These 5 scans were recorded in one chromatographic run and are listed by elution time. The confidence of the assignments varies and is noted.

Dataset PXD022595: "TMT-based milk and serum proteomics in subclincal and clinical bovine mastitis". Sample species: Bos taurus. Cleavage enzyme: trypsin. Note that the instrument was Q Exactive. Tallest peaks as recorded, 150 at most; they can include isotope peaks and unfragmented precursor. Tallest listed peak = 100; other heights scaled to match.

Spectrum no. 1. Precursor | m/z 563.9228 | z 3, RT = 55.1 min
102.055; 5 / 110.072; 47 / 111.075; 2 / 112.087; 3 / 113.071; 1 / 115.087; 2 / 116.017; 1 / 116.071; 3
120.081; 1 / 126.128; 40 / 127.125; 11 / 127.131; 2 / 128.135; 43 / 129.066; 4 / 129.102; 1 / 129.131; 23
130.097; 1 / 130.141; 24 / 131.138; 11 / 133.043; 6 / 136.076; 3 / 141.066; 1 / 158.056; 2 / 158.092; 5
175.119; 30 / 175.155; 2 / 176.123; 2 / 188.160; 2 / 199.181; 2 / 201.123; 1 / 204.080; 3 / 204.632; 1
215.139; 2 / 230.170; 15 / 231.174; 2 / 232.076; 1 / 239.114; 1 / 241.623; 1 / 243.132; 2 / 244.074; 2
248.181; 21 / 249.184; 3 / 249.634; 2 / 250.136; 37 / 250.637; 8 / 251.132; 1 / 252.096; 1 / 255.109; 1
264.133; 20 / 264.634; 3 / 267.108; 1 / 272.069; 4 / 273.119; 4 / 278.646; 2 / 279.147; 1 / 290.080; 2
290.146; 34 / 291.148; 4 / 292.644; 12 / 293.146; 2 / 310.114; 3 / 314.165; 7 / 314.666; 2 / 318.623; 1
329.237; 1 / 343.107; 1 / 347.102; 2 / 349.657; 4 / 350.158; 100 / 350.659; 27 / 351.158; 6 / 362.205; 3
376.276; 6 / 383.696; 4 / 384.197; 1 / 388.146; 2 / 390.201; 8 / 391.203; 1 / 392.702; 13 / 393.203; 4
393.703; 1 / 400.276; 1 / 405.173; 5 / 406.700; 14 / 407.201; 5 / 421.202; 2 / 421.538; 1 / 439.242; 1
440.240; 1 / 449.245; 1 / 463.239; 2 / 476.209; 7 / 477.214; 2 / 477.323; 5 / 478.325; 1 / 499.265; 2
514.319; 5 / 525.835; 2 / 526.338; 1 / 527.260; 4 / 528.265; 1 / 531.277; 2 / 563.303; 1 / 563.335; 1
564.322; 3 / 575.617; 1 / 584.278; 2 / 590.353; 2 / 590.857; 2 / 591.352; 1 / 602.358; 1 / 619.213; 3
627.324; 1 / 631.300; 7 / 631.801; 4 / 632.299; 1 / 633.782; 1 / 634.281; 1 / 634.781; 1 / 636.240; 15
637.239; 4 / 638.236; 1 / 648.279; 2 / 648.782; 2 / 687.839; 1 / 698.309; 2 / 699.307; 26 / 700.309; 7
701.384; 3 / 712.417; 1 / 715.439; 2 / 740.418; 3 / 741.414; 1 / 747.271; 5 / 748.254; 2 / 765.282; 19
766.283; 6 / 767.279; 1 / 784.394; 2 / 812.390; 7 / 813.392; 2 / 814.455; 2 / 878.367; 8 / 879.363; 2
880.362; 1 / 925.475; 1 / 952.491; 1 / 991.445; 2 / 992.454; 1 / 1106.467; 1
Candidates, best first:
  [TMT6plex]-C[Carbamidomethyl]HGDLLEC[Carbamidomethyl]ADDR, probability 99%
Fragment matches: Imm-E at 102.055, Imm-H at 110.072, Imm-H isotope at 111.075, Imm-R-NH3 at 112.087, tag reporter at 126.128, tag reporter at 127.125, tag reporter at 127.131, tag reporter at 128.135, tag reporter at 129.131, tag reporter at 130.141, tag reporter at 131.138, Imm-C(cam) at 133.043, y(1)-NH3 at 158.092, y(1) at 175.119, y(1) isotope at 176.123, internal C[Carbamidomethyl]A-CO at 204.080, internal LE-CO at 215.139, cleaved tag at 230.170, cleaved tag isotope at 231.174, internal C[Carbamidomethyl]A at 232.076, internal LE at 243.132, b(2)++ at 264.133, b(2)++ isotope at 264.634, internal EC[Carbamidomethyl]-H2O at 272.069, y(2)-NH3 at 273.119, internal EC[Carbamidomethyl] at 290.080, y(2) at 290.146, y(2) isotope at 291.148, b(3)++ at 292.644, b(3)++ isotope at 293.146, internal HGD at 310.114, y(5)++ at 318.623, internal C[Carbamidomethyl]AD at 347.102, b(4)++ at 350.158, b(4)++ isotope at 350.659, b(4)++ 2nd isotope at 351.158, a(1) at 362.205, y(3)-NH3 at 388.146, b(1) at 390.201, b(1) isotope at 391.203, y(3) at 405.173, b(5)++ at 406.700, b(5)++ isotope at 407.201, b(6)++ at 463.239, y(4) at 476.209, y(4) isotope at 477.214, a(2) at 499.265, b(2) at 527.260, b(2) isotope at 528.265, b(3) at 584.278, y(5)-NH3 at 619.213, y(5) at 636.240, y(5) isotope at 637.239, b(4) at 699.307, b(4) isotope at 700.309, y(6)-H2O at 747.271, y(6)-NH3 at 748.254, y(6) at 765.282, y(6) isotope at 766.283, a(5) at 784.394, b(5) at 812.390, b(5) isotope at 813.392, y(7) at 878.367, y(7) isotope at 879.363, y(7) 2nd isotope at 880.362, b(6) at 925.475, y(8) at 991.445, y(8) isotope at 992.454, y(9) at 1106.467

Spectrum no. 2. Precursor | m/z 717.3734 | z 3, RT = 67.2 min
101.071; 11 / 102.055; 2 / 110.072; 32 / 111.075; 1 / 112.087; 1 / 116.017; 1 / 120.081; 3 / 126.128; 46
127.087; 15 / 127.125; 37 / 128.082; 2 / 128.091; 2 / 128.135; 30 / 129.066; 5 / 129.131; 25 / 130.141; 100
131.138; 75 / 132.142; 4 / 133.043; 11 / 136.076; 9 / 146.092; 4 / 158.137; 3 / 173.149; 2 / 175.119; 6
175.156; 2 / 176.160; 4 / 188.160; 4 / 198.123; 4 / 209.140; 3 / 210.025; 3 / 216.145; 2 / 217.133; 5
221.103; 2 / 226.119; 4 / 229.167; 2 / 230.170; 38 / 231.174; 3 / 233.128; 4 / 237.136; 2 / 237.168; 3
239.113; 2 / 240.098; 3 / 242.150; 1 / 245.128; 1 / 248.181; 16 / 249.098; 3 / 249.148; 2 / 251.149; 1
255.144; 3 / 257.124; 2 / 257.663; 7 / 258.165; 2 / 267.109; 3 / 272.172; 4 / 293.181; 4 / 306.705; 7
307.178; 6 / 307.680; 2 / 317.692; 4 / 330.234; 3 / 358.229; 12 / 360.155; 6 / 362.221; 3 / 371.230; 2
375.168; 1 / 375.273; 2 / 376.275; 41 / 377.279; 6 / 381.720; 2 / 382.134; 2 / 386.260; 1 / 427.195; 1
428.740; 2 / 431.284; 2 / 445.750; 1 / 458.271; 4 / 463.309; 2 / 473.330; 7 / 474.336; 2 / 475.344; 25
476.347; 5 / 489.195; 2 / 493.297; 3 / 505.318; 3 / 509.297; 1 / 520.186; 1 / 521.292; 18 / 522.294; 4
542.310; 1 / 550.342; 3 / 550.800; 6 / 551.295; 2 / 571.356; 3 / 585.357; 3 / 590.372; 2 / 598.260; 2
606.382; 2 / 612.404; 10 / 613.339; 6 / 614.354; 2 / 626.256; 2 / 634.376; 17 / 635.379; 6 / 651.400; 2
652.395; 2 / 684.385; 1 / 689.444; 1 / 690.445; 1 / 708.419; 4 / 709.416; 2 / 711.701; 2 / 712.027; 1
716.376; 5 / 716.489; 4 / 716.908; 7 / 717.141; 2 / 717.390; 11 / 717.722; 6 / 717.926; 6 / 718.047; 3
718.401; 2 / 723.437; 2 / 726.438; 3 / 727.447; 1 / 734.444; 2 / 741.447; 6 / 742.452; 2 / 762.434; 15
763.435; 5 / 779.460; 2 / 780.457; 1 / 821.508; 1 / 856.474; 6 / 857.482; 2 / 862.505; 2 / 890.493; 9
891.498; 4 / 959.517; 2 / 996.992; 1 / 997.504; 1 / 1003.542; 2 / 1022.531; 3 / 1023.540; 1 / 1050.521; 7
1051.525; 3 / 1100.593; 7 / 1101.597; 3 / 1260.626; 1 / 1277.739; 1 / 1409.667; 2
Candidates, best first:
  [TMT6plex]-QYLQQC[Carbamidomethyl]PFDEHVK[TMT6plex], probability 99%
Fragment matches: Imm-Q at 101.071, Imm-E at 102.055, Imm-H at 110.072, Imm-H isotope at 111.075, Imm-F at 120.081, tag reporter at 126.128, tag reporter at 127.125, tag reporter at 128.135, tag reporter at 129.131, tag reporter at 130.141, tag reporter at 131.138, tag reporter isotope at 132.142, Imm-C(cam) at 133.043, Imm-Y at 136.076, internal HV-CO at 209.140, internal PF-CO at 217.133, cleaved tag at 230.170, cleaved tag isotope at 231.174, internal HV at 237.136, internal EH-CO at 239.113, internal LQ at 242.150, internal PF at 245.128, internal EH-H2O at 249.098, internal QQ at 257.124, internal EH at 267.109, y(3)++ at 306.705, a(1) at 330.234, b(1) at 358.229, internal PFD at 360.155, y(4)-H2O++ at 362.221, y(4)++ at 371.230, y(1) at 376.275, y(1) isotope at 377.279, internal DEH at 382.134, y(5)++ at 428.740, y(2) at 475.344, y(2) isotope at 476.347, internal PFDE at 489.195, a(2) at 493.297, internal C[Carbamidomethyl]PFD at 520.186, b(2) at 521.292, b(2) isotope at 522.294, y(7)++ at 550.800, a(3) at 606.382, y(3) at 612.404, internal PFDEH at 626.256, b(3) at 634.376, b(3) isotope at 635.379, p-NH3+++ at 711.701, y(4)-H2O at 723.437, a(4) at 734.444, y(4) at 741.447, y(4) isotope at 742.452, b(4) at 762.434, b(4) isotope at 763.435, y(5) at 856.474, y(5) isotope at 857.482, b(5) at 890.493, b(5) isotope at 891.498, y(6) at 1003.542, a(6) at 1022.531, a(6) isotope at 1023.540, b(6) at 1050.521, b(6) isotope at 1051.525, y(7) at 1100.593, y(7) isotope at 1101.597, y(8) at 1260.626, b(9) at 1409.667

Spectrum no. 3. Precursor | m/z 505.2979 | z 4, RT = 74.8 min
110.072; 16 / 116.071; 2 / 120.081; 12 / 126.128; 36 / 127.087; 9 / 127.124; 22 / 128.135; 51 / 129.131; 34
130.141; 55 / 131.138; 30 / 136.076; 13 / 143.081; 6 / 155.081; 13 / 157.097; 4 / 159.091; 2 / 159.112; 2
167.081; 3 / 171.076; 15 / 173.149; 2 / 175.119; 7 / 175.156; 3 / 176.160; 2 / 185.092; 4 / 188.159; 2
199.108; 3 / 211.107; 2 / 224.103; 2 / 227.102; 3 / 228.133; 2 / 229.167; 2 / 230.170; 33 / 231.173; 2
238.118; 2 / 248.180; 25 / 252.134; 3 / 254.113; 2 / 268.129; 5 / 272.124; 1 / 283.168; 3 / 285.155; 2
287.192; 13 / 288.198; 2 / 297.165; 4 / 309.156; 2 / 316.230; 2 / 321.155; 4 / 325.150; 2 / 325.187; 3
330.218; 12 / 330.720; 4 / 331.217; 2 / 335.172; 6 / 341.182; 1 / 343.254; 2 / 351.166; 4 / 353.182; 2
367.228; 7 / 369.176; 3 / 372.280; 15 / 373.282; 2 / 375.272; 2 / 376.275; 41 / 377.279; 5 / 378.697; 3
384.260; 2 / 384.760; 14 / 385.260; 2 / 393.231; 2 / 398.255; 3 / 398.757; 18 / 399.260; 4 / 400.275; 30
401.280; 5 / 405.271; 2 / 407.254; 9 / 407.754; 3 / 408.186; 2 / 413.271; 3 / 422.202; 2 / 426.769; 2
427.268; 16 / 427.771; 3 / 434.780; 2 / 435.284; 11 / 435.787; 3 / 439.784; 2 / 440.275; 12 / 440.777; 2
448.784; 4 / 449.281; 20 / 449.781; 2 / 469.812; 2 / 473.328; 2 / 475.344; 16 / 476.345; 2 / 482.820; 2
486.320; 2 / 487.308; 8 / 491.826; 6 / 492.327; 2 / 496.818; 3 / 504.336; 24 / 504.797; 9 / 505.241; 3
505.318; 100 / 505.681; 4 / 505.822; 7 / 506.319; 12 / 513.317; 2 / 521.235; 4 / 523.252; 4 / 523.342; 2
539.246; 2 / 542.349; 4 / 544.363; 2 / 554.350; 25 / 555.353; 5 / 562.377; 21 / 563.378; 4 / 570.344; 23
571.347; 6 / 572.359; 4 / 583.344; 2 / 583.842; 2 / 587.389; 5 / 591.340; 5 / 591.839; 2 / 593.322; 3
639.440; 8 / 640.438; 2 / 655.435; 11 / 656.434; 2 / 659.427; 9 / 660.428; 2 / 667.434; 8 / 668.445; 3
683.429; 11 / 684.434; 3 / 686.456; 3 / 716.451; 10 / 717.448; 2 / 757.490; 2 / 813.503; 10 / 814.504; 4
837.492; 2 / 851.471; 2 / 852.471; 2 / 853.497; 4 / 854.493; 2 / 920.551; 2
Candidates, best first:
  [TMT6plex]-GIP[Oxidation]GLP[Oxidation]GPPGTPGPSVK[TMT6plex], probability 40%
  [TMT6plex]-GIPGLP[Oxidation]GPP[Oxidation]GTPGPSVK[TMT6plex], probability 15%
  [TMT6plex]-GIP[Oxidation]GLPGPP[Oxidation]GTPGPSVK[TMT6plex], probability 15%
Localization is not certain.
Fragment matches, taking the likeliest candidate: tag reporter at 126.128, tag reporter at 127.124, tag reporter at 128.135, tag reporter at 129.131, tag reporter at 130.141, tag reporter at 131.138, cleaved tag at 230.170, cleaved tag isotope at 231.173, internal GPP at 252.134, internal P[Oxidation]GP at 268.129, b(1) at 287.192, internal GPPG at 309.156, y(4)++ at 330.218, y(4)++ isotope at 330.720, internal GLP[Oxidation]G at 341.182, internal PPGT at 353.182, a(2) at 372.280, a(2) isotope at 373.282, y(1) at 376.275, y(1) isotope at 377.279, b(2) at 400.275, b(2) isotope at 401.280, y(6)++ at 407.254, y(6)++ isotope at 407.754, internal P[Oxidation]GPPG at 422.202, y(2) at 475.344, y(2) isotope at 476.345, internal P[Oxidation]GPPGT at 523.252, a(4) at 542.349, y(3)-H2O at 544.363, y(3) at 562.377, y(3) isotope at 563.378, b(4) at 570.344, b(4) isotope at 571.347, y(10)++ at 583.344, y(10)++ isotope at 583.842, a(5) at 655.435, a(5) isotope at 656.434, y(4) at 659.427, y(4) isotope at 660.428, b(5) at 683.429, b(5) isotope at 684.434, y(5) at 716.451, y(5) isotope at 717.448, y(6) at 813.503, y(6) isotope at 814.504, b(7) at 853.497, b(7) isotope at 854.493

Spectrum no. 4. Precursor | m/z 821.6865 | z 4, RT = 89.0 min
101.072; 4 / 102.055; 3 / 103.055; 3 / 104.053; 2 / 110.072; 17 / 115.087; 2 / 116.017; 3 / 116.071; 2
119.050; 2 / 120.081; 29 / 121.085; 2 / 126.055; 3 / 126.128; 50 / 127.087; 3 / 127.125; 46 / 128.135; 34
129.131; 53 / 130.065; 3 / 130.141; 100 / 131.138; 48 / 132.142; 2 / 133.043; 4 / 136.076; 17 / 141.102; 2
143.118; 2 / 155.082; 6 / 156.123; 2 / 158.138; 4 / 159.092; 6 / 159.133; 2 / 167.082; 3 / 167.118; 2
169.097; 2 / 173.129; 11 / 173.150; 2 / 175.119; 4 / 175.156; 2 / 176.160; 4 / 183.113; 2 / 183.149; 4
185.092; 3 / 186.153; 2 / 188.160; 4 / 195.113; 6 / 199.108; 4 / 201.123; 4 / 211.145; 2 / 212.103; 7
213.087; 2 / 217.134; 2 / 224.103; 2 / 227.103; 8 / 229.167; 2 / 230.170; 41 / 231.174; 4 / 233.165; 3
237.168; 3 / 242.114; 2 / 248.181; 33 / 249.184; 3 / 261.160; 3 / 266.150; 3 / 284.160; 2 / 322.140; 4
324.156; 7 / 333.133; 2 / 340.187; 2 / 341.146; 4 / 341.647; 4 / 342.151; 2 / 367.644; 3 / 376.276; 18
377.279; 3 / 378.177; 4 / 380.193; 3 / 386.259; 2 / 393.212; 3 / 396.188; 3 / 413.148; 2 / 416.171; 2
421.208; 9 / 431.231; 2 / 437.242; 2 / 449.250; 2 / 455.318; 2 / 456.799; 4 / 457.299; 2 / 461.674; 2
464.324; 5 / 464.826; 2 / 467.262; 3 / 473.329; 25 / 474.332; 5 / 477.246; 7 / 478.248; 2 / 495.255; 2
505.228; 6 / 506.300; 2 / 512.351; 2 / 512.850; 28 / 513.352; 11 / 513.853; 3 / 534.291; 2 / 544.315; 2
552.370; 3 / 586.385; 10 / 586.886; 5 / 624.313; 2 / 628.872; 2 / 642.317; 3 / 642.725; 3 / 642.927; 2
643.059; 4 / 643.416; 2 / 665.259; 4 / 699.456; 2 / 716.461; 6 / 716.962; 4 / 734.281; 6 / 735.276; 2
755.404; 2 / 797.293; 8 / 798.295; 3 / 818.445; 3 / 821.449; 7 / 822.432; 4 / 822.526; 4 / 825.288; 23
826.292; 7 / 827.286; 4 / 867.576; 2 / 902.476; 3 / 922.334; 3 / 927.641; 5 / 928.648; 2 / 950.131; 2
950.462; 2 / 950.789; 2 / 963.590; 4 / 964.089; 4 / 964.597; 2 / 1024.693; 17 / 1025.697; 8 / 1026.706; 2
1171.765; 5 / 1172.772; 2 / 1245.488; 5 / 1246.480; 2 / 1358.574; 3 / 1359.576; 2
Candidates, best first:
  [TMT6plex]-C[Carbamidomethyl]DC[Carbamidomethyl]C[Carbamidomethyl]PPPELPGGPSVFIFPPK[TMT6plex]PK[TMT6plex], probability 99%
Fragment matches: Imm-E at 102.055, Imm-F at 120.081, Imm-F isotope at 121.085, tag reporter at 126.128, tag reporter at 127.125, tag reporter at 128.135, tag reporter at 129.131, tag reporter at 130.141, tag reporter at 131.138, tag reporter isotope at 132.142, Imm-C(cam) at 133.043, internal PGG at 212.103, internal GPS-H2O at 224.103, cleaved tag at 230.170, cleaved tag isotope at 231.174, y(2)++ at 237.168, internal GPS at 242.114, internal PSV-H2O at 266.150, internal PSV at 284.160, internal PPE at 324.156, internal PEL at 340.187, y(1) at 376.276, y(1) isotope at 377.279, internal PGGPS at 396.188, internal PPPE at 421.208, internal PSVF at 431.231, internal PPEL at 437.242, y(2)-H2O at 455.318, y(4)++ at 464.324, y(4)++ isotope at 464.826, y(2) at 473.329, y(2) isotope at 474.332, internal PGGPSV at 495.255, b(2) at 505.228, y(5)++ at 512.850, y(5)++ isotope at 513.352, y(5)++ 2nd isotope at 513.853, internal PPPEL at 534.291, internal PSVFI at 544.315, internal PPK[TMT6plex] at 552.370, y(6)++ at 586.385, y(6)++ isotope at 586.886, y(14)+++ at 642.725, y(7)++ at 642.927, y(14)+++ isotope at 643.059, b(3) at 665.259, y(8)++ at 716.461, y(8)++ isotope at 716.962, a(4) at 797.293, a(4) isotope at 798.295, b(4) at 825.288, b(4) isotope at 826.292, b(5) at 922.334, y(4) at 927.641, y(4) isotope at 928.648, y(14)++ at 963.590, y(14)++ isotope at 964.089, y(14)++ 2nd isotope at 964.597, y(5) at 1024.693, y(5) isotope at 1025.697, y(5) 2nd isotope at 1026.706, y(6) at 1171.765, y(6) isotope at 1172.772, b(8) at 1245.488, b(9) at 1358.574, b(9) isotope at 1359.576

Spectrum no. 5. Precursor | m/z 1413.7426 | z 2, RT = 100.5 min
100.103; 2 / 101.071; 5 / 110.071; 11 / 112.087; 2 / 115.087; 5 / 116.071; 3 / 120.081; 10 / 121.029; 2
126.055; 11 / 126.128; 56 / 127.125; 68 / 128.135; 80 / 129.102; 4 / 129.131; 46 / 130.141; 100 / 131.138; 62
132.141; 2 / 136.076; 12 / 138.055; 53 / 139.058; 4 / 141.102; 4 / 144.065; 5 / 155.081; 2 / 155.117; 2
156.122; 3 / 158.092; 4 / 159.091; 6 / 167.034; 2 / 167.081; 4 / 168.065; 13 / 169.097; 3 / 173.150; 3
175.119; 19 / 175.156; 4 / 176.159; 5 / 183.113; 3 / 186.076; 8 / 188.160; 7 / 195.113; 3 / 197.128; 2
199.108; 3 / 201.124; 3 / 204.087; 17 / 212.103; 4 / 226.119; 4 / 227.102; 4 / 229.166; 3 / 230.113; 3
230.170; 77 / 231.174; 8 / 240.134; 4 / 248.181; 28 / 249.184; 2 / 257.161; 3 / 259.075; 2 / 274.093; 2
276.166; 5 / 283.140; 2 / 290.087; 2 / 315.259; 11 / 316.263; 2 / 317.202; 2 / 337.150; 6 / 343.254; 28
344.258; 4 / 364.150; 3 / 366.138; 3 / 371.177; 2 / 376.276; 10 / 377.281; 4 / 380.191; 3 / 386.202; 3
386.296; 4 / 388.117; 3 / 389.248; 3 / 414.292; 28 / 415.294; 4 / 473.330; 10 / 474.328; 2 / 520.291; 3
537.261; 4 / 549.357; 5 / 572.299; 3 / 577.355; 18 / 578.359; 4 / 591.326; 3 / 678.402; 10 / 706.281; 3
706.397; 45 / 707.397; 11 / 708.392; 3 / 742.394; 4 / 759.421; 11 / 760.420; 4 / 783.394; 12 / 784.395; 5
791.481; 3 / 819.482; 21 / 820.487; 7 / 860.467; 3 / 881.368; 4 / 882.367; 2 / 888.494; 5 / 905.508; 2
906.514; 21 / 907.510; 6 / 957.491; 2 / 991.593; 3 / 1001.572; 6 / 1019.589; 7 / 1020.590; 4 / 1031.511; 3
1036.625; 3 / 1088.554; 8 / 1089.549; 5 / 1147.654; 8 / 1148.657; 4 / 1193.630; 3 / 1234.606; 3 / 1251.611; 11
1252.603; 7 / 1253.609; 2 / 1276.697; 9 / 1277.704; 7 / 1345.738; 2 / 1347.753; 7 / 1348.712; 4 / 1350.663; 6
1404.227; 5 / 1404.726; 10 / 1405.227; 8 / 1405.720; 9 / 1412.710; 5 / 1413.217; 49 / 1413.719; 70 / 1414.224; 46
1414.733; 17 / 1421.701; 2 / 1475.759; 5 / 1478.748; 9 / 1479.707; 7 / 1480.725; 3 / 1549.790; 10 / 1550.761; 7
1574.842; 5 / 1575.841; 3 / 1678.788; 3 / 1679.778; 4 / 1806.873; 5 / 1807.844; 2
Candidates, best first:
  [TMT6plex]-LAYEISLQEAGAVYGGNTPAAMLTR at M+1, probability 99%
Fragment matches: Imm-Q at 101.071, Imm-R-NH3 at 112.087, tag reporter at 126.128, tag reporter at 127.125, tag reporter at 128.135, tag reporter at 129.131, tag reporter at 130.141, tag reporter at 131.138, tag reporter isotope at 132.141, Imm-Y at 136.076, internal PA-CO at 141.102, y(1)-NH3 at 158.092, internal PA at 169.097, y(1) at 175.119, internal IS-H2O at 183.113, internal TP at 199.108, internal IS at 201.124, cleaved tag at 230.170, cleaved tag isotope at 231.174, internal PAA at 240.134, y(2) at 276.166, a(1) at 315.259, a(1) isotope at 316.263, b(1) at 343.254, b(1) isotope at 344.258, internal AYE at 364.150, internal PAAM at 371.177, a(2) at 386.296, y(3) at 389.248, b(2) at 414.292, b(2) isotope at 415.294, y(4) at 520.291, a(3) at 549.357, b(3) at 577.355, b(3) isotope at 578.359, y(5) at 591.326, a(4) at 678.402, b(4) at 706.397, b(4) isotope at 707.397, y(7)-NH3 at 742.394, y(7) at 759.421, y(7) isotope at 760.420, a(5) at 791.481, b(5) at 819.482, b(5) isotope at 820.487, y(8) at 860.467, b(6)-H2O at 888.494, b(6) at 906.514, b(6) isotope at 907.510, y(9)-NH3 at 957.491, b(7)-H2O at 1001.572, b(7) at 1019.589, b(7) isotope at 1020.590, y(10) at 1031.511, y(11) at 1088.554, y(11) isotope at 1089.549, b(8) at 1147.654, b(8) isotope at 1148.657, y(12)-NH3 at 1234.606, y(12) at 1251.611, b(9) at 1276.697, b(9) isotope at 1277.704, b(10) at 1347.753, y(13) at 1350.663, p-H2O++ at 1404.227, p-H2O++ isotope at 1404.726, p-H2O++ 2nd isotope at 1405.227, p-H2O++ 3rd isotope at 1405.720, y(14) at 1421.701, y(15) at 1478.748, y(16) at 1549.790, b(13) at 1574.842, b(13) isotope at 1575.841, y(18) at 1806.873